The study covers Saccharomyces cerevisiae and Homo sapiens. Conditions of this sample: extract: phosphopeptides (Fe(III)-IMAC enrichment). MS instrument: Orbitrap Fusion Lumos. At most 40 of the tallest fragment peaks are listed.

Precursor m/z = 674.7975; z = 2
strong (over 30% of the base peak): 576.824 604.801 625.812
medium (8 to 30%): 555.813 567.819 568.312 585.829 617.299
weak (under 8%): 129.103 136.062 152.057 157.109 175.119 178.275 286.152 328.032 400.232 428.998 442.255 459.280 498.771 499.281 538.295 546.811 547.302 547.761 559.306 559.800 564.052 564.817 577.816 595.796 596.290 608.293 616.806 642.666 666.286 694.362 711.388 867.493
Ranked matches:
1) RERS[Phospho]LS[Phospho]RER	99%
Calculated mass: 1347.5810 Da
Precursor mass error: -0.4 ppm
Bonds covered: 3 of 8
Stretches of unproven order: R1-E2, S4-E8
What each peak is: 157.11 [y1-H2O], 175.12 [y1], 286.15 [b2], 442.26 [b3], 547.76 [y8-H3PO4++], 625.81 [p-H3PO4++], 666.29 [p-NH3++]